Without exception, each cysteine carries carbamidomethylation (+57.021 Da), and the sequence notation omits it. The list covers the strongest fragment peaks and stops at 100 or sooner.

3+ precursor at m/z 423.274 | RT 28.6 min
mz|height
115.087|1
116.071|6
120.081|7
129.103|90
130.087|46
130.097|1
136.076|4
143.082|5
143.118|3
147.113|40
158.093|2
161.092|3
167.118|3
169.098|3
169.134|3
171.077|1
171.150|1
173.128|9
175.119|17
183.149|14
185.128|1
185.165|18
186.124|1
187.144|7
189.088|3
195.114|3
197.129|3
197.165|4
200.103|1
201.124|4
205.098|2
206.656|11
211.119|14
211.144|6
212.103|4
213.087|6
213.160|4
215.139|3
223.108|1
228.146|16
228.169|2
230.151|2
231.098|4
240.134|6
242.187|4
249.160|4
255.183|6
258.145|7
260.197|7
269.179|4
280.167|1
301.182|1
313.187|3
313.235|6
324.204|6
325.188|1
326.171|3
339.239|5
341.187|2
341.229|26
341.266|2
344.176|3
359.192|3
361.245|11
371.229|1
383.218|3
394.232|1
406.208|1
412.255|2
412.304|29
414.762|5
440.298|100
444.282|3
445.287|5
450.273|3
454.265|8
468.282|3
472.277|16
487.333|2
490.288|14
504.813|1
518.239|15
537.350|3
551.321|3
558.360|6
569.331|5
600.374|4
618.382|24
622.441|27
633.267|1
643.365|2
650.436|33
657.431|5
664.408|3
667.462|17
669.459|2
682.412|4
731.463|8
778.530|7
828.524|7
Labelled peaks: 147.113: y1, 260.197: y2, 361.245: y3, 490.288: y4, 618.382: y5, 731.463: y6, 828.524: y7, 414.762: y7^2, 537.350: b5, 650.436: b6, 778.530: b7, 504.813: b9^2, 129.103: y1-H2O, 130.087: y1-NH3, 242.187: y2-H2O, 472.277: y4-H2O, 600.374: y5-H2O, 301.182: y5-NH3^2, 445.287: b8-H2O^2, 339.239: int PLK, 359.192: int KET, 371.229: int LKE, 468.282: int PLKE, 569.331: int PLKET, 682.412: int PLKETI
Peptide: [Acetyl]-GKLVPLKETIK, probable
Modified residues: acetylation on the N-terminus; Calculated mass: 1266.7911 Da; Share of listed intensity explained: 40%; Bond coverage: 7 of 10; Precursor neutral mass: 1266.800 Da

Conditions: The biological material was derived from Homo sapiens. Precursors were fragmented using HCD.